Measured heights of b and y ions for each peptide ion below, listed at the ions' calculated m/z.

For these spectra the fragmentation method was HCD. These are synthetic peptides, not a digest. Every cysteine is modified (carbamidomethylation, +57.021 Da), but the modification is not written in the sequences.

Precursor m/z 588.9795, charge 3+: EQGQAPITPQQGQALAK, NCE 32
147.11 832 y1
218.15 240 y2
258.11 121 b2
265.67 5 y5²⁺
294.18 22 y6²⁺
331.23 91 y3
402.27 70 y4
422.24 27 y8²⁺
470.76 999 y9²⁺
514.23 558 b5
521.29 210 y10²⁺
530.33 75 y5
587.35 353 y6
611.28 232 b6
626.36 90 y12²⁺
715.41 438 y7
724.36 131 b7
825.41 279 b8
843.47 159 y8
940.52 899 y9
1041.57 64 y10
1154.65 28 y11

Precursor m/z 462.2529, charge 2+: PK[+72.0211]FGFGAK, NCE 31
147.11 999 y1
218.15 156 y2
240.13 10 y5²⁺
275.17 176 y3
298.18 478 b2
353.68 87 b6²⁺
422.24 127 y4
445.24 134 b3
479.26 220 y5
502.27 133 b4
626.33 925 y6
706.36 271 b6
777.39 93 b7
826.45 433 y7

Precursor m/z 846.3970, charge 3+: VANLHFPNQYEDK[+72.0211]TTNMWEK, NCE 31
147.11 589 y1
171.11 395 b2
398.24 419 b4
447.24 136 b8²⁺
462.23 805 y3
511.26 408 b9²⁺
535.30 701 b5
593.28 503 y4
657.32 80 b11²⁺
682.37 999 b6
707.32 215 y5
808.37 567 y6
814.89 24 b13²⁺
893.46 241 b8
909.41 715 y7
972.96 100 b16²⁺
1021.52 595 b9
1038.48 48 b17²⁺
1109.53 231 y8
1127.02 14 y17²⁺
1184.58 332 b10
1219.56 157 y19²⁺
1224.56 816 y9
1313.63 204 b11
1353.60 216 y10

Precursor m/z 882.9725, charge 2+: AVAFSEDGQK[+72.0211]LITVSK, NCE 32
147.11 131 y1
171.11 999 b2
234.14 763 y2
242.15 782 b3
333.21 246 y3
389.22 45 b4
434.26 720 y4
476.25 15 b5
494.81 8 y8²⁺
523.32 4 y9²⁺
547.34 227 y5
553.26 12 b10²⁺
609.80 7 b11²⁺
645.35 10 y11²⁺
660.43 147 y6
688.87 5 y12²⁺
720.32 54 b7
762.40 4 y13²⁺
766.40 8 b14²⁺
777.34 14 b8
860.55 111 y7
905.40 42 b9
988.60 13 y8
1045.63 165 y9
1105.52 40 b10
1160.65 160 y10
1289.69 112 y11
1331.68 4 b12
1376.73 253 y12
1523.80 41 y13
1594.83 54 y14
1618.83 5 b15

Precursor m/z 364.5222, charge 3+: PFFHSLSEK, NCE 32
147.11 999 y1
182.10 6 y3²⁺
238.64 13 y4²⁺
245.13 467 b2
265.13 582 b4²⁺
276.16 209 y2
282.16 33 y5²⁺
308.65 339 b5²⁺
350.68 918 y6²⁺
363.19 855 y3
365.19 310 b6²⁺
392.20 139 b3
408.71 91 b7²⁺
424.22 468 y7²⁺
473.23 81 b8²⁺
476.27 334 y4
497.75 524 y8²⁺
529.26 140 b4
563.30 898 y5
616.29 104 b5
700.36 570 y6
729.37 19 b6
816.40 27 b7
847.43 72 y7

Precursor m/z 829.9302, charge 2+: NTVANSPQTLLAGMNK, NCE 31
147.11 161 y1
216.10 999 b2
261.16 294 y2
315.17 534 b3
386.20 343 b4
392.20 54 y3
449.22 488 y4
488.27 6 y9²⁺
500.25 105 b5
520.25 437 y5
536.79 119 y10²⁺
580.31 45 y11²⁺
587.28 92 b6
633.34 420 y6
637.33 39 y12²⁺
672.85 16 y13²⁺
746.42 102 y7
847.47 179 y8
1026.52 32 b10
1072.58 922 y10
1139.61 6 b11
1159.61 266 y11
1267.66 13 b13
1273.66 457 y12
1344.69 343 y13
1443.76 202 y14
1544.81 6 y15

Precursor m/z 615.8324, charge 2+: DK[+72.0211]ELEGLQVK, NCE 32
147.11 468 y1
246.18 273 y2
372.67 38 b6²⁺
374.24 107 y3
445.19 999 b3
458.26 126 y8²⁺
487.32 60 y4
544.35 434 y5
558.28 411 b4
673.39 367 y6
744.34 191 b6
786.47 494 y7
857.43 53 b7
915.51 883 y8
985.48 60 b8

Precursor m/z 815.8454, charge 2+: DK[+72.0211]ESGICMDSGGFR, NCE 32
175.12 446 y1
316.15 999 b2
322.19 39 y2
379.21 73 y3
385.17 70 y7²⁺
436.23 126 y4
445.19 559 b3
523.26 469 y5
532.22 35 b4
554.72 10 b9²⁺
589.25 56 b5
626.74 15 b11²⁺
638.29 190 y6
702.33 65 b6
728.79 13 b13²⁺
769.33 183 y7
1099.47 112 y10

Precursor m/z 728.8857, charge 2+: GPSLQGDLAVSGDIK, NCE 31
147.11 382 y1
155.08 644 b2
242.11 876 b3
260.20 516 y2
345.20 3 y7²⁺
355.20 323 b4
375.22 97 y3
432.25 261 y4
483.26 160 b5
519.28 556 y5
540.28 113 b6
608.33 41 y12²⁺
618.35 315 y6
689.38 304 y7
700.38 89 y14²⁺
768.39 60 b8
802.47 230 y8
839.43 48 b9
917.49 175 y9
938.49 32 b10
974.52 999 y10
1102.57 367 y11
1197.57 130 b13
1215.66 211 y12
1302.69 82 y13

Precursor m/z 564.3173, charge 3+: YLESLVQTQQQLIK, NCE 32
147.11 999 y1
187.14 149 y3²⁺
260.20 269 y2
277.15 471 b2
373.28 92 y3
406.20 104 b3
493.23 150 b4
493.79 39 y8²⁺
501.34 74 y4
606.31 101 b5
629.40 181 y5
705.38 191 b6
757.46 174 y6
833.44 23 b7
858.50 359 y7
934.49 6 b8
986.56 214 y8
1085.63 36 y9

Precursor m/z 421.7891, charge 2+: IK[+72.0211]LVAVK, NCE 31
147.11 726 y1
246.18 195 y2
263.68 20 b4²⁺
314.21 473 b2
317.22 225 y3
365.25 89 y6²⁺
416.29 209 y4
427.29 89 b3
526.36 76 b4
529.37 999 y5
597.40 42 b5
696.47 16 b6
729.49 480 y6

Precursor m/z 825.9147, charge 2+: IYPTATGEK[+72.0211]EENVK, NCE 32
147.11 604 y1
246.18 202 y2
277.15 390 b2
360.22 212 y3
374.21 19 b3
489.27 263 y4
502.75 34 y8²⁺
553.27 61 y9²⁺
588.79 140 y10²⁺
618.31 163 y5
647.34 45 b6
687.84 999 y12²⁺
769.37 269 y13²⁺
818.43 150 y6
947.47 17 y7
1004.49 392 y8
1105.54 325 y9
1176.57 745 y10
1277.62 199 y11
1374.67 784 y12
1537.74 15 y13

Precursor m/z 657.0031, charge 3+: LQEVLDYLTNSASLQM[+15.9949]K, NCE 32
147.11 693 y1
242.15 642 b2
294.15 313 y2
371.19 398 b3
422.21 57 y3
470.26 117 b4
535.29 117 y4
622.32 999 y5
636.32 105 y11²⁺
693.36 335 y6
698.37 402 b6
750.37 21 y13²⁺
780.39 211 y7
861.44 104 b7
864.43 37 y15²⁺
894.43 234 y8
928.46 7 y16²⁺
974.52 126 b8
995.48 304 y9
1108.57 5 y10
1271.63 9 y11

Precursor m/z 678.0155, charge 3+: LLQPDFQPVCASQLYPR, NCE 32
175.12 473 y1
227.18 346 b2
272.17 525 y2
355.23 263 b3
382.21 23 y6²⁺
435.24 575 y3
452.29 22 b4
497.74 25 y8²⁺
547.28 12 y9²⁺
548.32 312 y4
567.31 73 b5
595.80 123 y10²⁺
676.38 197 y5
714.38 159 b6
763.41 534 y6
834.45 494 y7
839.41 65 y14²⁺
842.44 465 b7
903.44 5 y15²⁺
994.48 999 y8
1038.56 29 b9
1093.55 127 y9
1190.60 380 y10
1198.59 25 b10
1269.63 4 b11
1356.66 3 b12